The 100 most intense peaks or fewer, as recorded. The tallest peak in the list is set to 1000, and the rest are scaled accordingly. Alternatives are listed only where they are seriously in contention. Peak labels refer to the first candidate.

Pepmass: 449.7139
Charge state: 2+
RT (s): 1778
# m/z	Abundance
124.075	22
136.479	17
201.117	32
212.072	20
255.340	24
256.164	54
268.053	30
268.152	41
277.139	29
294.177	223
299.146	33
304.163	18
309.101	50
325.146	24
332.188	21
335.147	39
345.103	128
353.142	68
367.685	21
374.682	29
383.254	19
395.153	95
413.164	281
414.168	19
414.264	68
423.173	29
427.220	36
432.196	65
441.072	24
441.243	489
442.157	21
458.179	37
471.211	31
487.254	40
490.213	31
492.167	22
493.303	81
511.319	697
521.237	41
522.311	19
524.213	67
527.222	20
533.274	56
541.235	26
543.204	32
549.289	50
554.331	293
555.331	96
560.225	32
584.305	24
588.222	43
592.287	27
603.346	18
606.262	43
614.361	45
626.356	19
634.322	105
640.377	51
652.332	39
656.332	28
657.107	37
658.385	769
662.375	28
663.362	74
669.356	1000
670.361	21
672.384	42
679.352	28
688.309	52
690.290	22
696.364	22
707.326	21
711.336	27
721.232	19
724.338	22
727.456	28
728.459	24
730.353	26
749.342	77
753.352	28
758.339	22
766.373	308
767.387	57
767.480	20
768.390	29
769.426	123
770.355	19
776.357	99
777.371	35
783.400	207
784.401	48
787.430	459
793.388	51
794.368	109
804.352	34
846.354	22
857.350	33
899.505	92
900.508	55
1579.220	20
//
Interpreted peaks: 294.18 -> y2; 441.24 -> y3; 554.33 -> y4; 669.36 -> y5; 783.40 -> y6; 345.10 -> b3; 458.18 -> b4; 652.33 -> y5-NH3; 766.37 -> y6-NH3; 588.22 -> b5-NH3; 555.33 -> y4 isotope; 670.36 -> y5 isotope; 784.40 -> y6 isotope
Assignment: DNDLFFK
Certainty: 0.99
Cleavages seen: 5 of 6
From protein: Peroxidase (PDIGIT_LOCUS11317, A0A9W4ULI4)
Location: 337-343
Organism: Periconia digitata

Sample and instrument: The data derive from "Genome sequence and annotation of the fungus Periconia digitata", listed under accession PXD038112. The specimen is from Periconia digitata. Sample details: strain: Y3 (CNCM I-4278); material: mycelium. Peptides were produced with trypsin as the protease. For these measurements the instrument was timsTOF Pro.